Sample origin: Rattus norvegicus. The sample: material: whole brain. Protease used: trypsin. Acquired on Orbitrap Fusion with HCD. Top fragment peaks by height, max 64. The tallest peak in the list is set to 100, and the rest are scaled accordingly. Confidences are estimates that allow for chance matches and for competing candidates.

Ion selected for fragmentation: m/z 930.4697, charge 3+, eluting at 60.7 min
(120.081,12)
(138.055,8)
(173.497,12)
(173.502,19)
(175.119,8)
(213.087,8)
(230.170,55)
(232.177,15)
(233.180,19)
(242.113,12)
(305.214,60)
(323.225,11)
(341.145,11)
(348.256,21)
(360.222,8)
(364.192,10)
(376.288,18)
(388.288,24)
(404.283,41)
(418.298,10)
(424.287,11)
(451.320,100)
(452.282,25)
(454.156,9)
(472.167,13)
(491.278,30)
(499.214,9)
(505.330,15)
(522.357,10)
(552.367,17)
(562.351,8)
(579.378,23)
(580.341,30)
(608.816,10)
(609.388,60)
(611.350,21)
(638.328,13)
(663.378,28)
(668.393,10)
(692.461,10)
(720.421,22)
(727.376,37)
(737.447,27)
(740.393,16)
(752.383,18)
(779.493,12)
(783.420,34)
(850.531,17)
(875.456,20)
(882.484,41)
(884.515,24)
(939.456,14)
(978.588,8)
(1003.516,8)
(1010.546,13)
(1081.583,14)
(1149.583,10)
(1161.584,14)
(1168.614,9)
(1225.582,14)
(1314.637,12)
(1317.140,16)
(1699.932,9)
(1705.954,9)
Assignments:
451.32 y1 +K(tmtpro)
611.35 y2 +C(cam)
740.39 y3 +E
404.28 b1 +(tmtpro)-V
638.33 b8++
752.38 b10++ +VE
376.29 a1
305.21 tag ion
Ranked matches:
* (tmtpro)-VLNDRDEEVELC(cam)SSVEC(cam)K(tmtpro) [90%]
Mods: a TMTpro tag on the N-terminus, carbamidomethylation on C12, carbamidomethylation on C17 and a TMTpro tag on K18
Cleavages seen: 6 of 17
Likely interfering peptide: (tmtpro)-VTYDVQASLQK(tmtpro), charge 2, m/z 930.54; its peaks: b2 505.33, y2 579.38, b3 668.39, y3 692.46, y4 779.49, b4 783.42, y5 850.53, b5 882.48, y6 978.59, b6 1010.55, b7 1081.58, b8 1168.61